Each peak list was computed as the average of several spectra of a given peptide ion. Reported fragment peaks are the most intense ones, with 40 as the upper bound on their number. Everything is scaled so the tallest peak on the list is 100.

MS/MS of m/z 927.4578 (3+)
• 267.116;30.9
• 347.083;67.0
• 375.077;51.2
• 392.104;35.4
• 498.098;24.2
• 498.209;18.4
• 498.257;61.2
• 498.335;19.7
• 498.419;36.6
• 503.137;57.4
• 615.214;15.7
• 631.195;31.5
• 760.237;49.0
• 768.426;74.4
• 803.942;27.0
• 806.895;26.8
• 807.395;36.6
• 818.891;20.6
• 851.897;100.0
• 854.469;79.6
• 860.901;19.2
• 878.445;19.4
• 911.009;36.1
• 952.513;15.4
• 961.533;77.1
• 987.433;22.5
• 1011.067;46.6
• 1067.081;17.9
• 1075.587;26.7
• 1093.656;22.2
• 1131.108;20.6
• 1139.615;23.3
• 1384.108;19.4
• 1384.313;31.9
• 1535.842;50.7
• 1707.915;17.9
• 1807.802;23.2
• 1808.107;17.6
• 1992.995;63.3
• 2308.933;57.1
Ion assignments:
1535.842  y14+
768.426  y14++
803.942  y15++
1707.915  y16+
854.469  y16++
911.009  y17++
878.445  y23+++
267.116  a2+
Peptide: M(+15.99)FQQEVT(+79.97)ITAPNGLHTRPAAQFVK (uncertain)

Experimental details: The sample was taken from Escherichia coli. Fragmentation = HCD.